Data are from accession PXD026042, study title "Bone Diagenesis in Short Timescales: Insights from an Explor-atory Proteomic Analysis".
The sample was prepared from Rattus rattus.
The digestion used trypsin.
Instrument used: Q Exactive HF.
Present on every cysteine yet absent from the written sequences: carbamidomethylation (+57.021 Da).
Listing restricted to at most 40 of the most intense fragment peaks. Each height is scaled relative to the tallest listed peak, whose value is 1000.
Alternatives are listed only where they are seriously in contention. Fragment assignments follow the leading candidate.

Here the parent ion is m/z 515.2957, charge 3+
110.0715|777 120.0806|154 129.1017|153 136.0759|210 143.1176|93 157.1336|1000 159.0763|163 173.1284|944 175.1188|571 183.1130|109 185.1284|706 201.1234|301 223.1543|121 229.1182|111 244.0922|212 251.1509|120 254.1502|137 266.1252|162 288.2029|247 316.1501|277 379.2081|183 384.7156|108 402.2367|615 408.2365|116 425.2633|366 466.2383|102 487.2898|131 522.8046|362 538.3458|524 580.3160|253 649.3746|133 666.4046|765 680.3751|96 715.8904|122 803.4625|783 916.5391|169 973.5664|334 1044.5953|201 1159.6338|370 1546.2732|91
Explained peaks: 175.1188 y1; 288.2029 y2; 425.2633 y3; 538.3458 y4; 666.4046 y5; 803.4625 y6; 402.2367 y6++; 916.5391 y7; 973.5664 y8; 487.2898 y8++; 1044.5953 y9; 522.8046 y9++; 1159.6338 y10; 580.3160 y10++; 680.3751 y12++; 715.8904 y13++; 185.1284 b2; 408.2365 y3-NH3; 649.3746 y5-NH3; 254.1502 b3-H2O; 157.1336 a2; 159.0763 int. AS; 173.1284 int. SL-CO; 183.1130 int. SL-H2O; 201.1234 int. SL; 223.1543 int. LH-CO; 229.1182 int. LD; 244.0922 int. DAG; 251.1509 int. LH; 266.1252 int. HQ; 316.1501 int. SLD; 379.2081 int. LHQ; 110.0715 imm H
Best match: LASLDAGLHQLHIR, secure
Modified residues: none | Precursor mass error: +1.4 ppm | Neutral mass: 1542.865 Da | Residues the ladder does not order: S3-L4